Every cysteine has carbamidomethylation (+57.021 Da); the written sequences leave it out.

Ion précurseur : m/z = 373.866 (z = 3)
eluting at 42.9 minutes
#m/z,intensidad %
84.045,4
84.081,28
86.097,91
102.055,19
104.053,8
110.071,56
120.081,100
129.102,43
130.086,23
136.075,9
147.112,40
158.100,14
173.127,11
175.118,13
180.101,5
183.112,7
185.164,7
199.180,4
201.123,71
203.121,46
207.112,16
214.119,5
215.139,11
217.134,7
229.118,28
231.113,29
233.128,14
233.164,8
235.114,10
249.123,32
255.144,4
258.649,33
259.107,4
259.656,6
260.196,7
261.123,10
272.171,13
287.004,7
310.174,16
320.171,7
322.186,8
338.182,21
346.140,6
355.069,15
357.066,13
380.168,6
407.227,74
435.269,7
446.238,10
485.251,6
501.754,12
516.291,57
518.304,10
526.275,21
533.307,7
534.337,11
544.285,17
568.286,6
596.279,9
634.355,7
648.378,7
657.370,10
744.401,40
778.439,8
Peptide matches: {"VEFSIHPYK": 0.99}
Elemental formula: C54H78N12O14
Theoretical neutral mass: 1118.5760 Da
Protein: Xaa-Pro aminopeptidase ApepP (100115136, A0A7M7G1Z4)
Order taken from the database: V1-E2
Fragment matches:
m/z 120.081: immonium F
m/z 86.097: immonium L/I
m/z 407.227: y3
m/z 201.123: a2
m/z 110.071: immonium H
m/z 129.102: y1-H2O
m/z 147.112: y1
m/z 744.401: y6
m/z 84.081: immonium K-NH3
m/z 229.118: b2
m/z 130.086: y1-NH3
m/z 526.275: y4-H2O
m/z 338.182: internal-SIH
m/z 102.055: immonium E
m/z 544.285: y4
m/z 310.174: y2
m/z 233.128: internal-PY-CO
m/z 501.754: y8-H2O++
m/z 446.238: y7++
m/z 657.370: y5
m/z 261.123: internal-PY
m/z 136.075: immonium Y
m/z 320.171: internal-SIH-H2O
m/z 485.251: internal-FSIH
m/z 84.045: immonium E-H2O

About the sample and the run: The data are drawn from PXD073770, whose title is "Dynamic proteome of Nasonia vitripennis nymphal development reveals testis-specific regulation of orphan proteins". The analysed material came from Nasonia vitripennis. Digestion: trypsin. The experiment used Q Exactive HF as its mass spectrometer.